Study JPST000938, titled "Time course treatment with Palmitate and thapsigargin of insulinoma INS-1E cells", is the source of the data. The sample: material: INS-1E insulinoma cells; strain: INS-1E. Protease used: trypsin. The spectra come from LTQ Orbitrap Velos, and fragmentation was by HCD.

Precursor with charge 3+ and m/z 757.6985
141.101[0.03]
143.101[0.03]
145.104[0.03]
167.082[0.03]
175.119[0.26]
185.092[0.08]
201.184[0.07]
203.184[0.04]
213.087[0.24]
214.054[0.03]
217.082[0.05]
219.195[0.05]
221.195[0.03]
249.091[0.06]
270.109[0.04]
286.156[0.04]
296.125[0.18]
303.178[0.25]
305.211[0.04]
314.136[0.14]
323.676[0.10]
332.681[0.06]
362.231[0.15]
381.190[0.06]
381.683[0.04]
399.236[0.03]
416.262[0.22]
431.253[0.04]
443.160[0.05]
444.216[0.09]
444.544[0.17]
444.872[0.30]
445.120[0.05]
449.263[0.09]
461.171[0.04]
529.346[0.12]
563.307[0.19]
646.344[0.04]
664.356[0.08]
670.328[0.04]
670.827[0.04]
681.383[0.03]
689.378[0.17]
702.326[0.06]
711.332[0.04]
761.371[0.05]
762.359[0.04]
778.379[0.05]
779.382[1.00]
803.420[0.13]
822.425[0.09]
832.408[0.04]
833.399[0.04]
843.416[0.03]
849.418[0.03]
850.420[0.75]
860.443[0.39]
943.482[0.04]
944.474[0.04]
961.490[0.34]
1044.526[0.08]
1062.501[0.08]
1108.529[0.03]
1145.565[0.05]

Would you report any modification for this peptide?
Yes, an iTRAQ 8-plex tag on the N-terminus, oxidation on M10 and carbamidomethylation on C14.

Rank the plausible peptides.
[iTRAQ8plex]-GSNTDAPDTM[Oxidation]TGNC[Carbamidomethyl]LLQR (confidence 90%)

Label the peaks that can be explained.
[(175.119, "y1"), (185.092, "internal PD-CO"), (213.087, "internal PD"), (217.082, "internal TD"), (249.091, "internal TM[Oxidation]"), (296.125, "internal PDT-H2O"), (303.178, "y2"), (305.211, "cleaved tag"), (314.136, "internal PDT"), (362.231, "b1"), (399.236, "y3-NH3"), (416.262, "y3"), (431.253, "b2-H2O"), (449.263, "b2"), (461.171, "internal PDTM[Oxidation]"), (529.346, "y4"), (563.307, "b3"), (646.344, "b4-H2O"), (664.356, "b4"), (689.378, "y5"), (702.326, "y12-H2O++"), (711.332, "y12++"), (761.371, "b5-H2O"), (762.359, "b5-NH3"), (779.382, "b5"), (803.420, "y6"), (822.425, "a6"), (832.408, "b6-H2O"), (833.399, "b6-NH3"), (843.416, "y7-NH3"), (850.420, "b6"), (860.443, "y7"), (943.482, "y8-H2O"), (944.474, "y8-H2O isotope"), (961.490, "y8"), (1044.526, "y9-CH4SO"), (1062.501, "b8"), (1108.529, "y9"), (1145.565, "y10-CH4SO")]

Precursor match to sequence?
The error is +7.2 ppm, given a calculated m/z of 757.6931.